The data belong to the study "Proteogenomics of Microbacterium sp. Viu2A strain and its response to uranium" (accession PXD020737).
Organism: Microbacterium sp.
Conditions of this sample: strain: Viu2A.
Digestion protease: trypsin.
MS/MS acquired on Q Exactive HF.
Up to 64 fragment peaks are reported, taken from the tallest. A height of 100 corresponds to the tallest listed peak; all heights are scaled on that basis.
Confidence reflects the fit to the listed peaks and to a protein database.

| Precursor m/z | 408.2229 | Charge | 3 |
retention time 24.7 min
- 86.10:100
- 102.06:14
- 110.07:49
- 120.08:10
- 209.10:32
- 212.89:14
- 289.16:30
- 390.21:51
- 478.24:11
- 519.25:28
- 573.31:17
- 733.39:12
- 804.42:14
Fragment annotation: y3 +GGR (289.16); y4 +T (390.21); y5 +E (519.25); y7 +TI (733.39); y8 +A (804.42); b6-H2O (573.31); internal AH (209.10); internal PAHAT (478.24); immonium L/I (86.10); immonium E (102.06); immonium H (110.07)
Candidate: LPAHATIETGGR
How sure: 90%
Modified residues: none
Molecular formula: C52H87N17O17
Mass error: +0.2 ppm
Matched intensity: 94%
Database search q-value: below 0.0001
Stretches of unproven order: L1-H4, T6-I7, G10-R12